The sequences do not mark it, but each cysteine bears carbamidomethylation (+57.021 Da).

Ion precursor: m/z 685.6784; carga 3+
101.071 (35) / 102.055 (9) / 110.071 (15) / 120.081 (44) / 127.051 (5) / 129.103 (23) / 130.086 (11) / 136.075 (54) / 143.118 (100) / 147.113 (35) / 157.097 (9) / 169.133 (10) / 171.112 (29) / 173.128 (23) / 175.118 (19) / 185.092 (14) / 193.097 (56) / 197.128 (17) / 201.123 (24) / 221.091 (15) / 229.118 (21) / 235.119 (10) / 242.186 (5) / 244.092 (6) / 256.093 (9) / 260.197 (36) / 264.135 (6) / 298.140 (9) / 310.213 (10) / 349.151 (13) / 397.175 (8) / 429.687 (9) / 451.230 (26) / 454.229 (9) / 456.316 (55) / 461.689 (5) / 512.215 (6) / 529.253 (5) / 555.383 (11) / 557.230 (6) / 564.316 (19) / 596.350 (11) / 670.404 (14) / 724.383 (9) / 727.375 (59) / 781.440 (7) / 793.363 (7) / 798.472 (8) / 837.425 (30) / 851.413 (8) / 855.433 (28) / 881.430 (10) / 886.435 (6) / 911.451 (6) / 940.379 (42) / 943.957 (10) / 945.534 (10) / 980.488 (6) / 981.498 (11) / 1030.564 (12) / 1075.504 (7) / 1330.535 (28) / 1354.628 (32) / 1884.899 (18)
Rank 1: AVPSPHSASEM(+15.99)FQDVPVLK
Confidence in the match: high
Formula: C91H143N23O29S
Monoisotopic mass: 2054.0143 Da
Mass error: -0.4 ppm
From protein: procollagen-proline 3-dioxygenase (p3h1, A0A0R4I9E8)
Precursor neutral mass: 2054.013 Da
Fragment matches:
101.071 immonium Q
102.055 immonium E
110.071 immonium H
120.081 immonium F
129.103 y1-H2O
130.086 y1-NH3
143.118 a2
147.113 y1
171.112 b2
242.186 y2-H2O
260.197 y2
310.213 internal PVL
456.316 y4
555.383 y5
670.404 y6
781.440 y7-NH3
798.472 y7
945.534 y8
1884.899 y17

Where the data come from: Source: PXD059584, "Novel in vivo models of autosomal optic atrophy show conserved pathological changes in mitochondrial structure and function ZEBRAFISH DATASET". The sample material stems from Danio rerio. Recorded for this sample: material: larval heads. Protein digestion was performed with trypsin. The measurements were made on Q Exactive. Fragment peaks have been charge-reduced to 1+ wherever their charge could be determined.